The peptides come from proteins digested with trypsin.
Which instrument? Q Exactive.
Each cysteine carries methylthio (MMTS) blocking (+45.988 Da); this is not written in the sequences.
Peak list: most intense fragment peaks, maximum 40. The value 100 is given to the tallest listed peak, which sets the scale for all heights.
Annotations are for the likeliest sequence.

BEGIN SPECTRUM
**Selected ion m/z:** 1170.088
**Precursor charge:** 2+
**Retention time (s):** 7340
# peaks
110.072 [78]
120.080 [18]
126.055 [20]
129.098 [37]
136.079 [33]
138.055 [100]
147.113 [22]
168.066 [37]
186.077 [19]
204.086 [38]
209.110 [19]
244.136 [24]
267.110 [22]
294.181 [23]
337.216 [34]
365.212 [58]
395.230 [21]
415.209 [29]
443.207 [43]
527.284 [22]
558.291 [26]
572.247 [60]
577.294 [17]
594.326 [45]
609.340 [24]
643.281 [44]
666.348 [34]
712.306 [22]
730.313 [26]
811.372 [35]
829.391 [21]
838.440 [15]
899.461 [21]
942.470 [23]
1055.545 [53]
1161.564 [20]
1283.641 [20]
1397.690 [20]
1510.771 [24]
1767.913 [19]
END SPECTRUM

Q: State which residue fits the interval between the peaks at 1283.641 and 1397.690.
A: The separation is 114.049, consistent with asparagine (N) at residue mass 114.043.

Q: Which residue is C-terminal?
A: It is lysine (K).

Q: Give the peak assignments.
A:
110.072  Imm-H
120.080  Imm-F
147.113  y1
267.110  internal HE
294.181  y2
395.230  y3
415.209  a4
443.207  b4
558.291  y4
572.247  b5
643.281  b6
712.306  b7-H2O
730.313  b7
811.372  b8-H2O
829.391  b8
899.461  y7
942.470  b9
1055.545  y9
1161.564  parent-NH3++
1283.641  y11
1397.690  y12
1510.771  y13
1767.913  y16

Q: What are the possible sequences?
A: AYAHEASVLNDIGVNNLYTFK
Conf.: high, 99%
Other candidates: none

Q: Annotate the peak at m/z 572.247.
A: m/z 572.247 represents b5, namely the first 5 residues (AYAHE), charge 1+.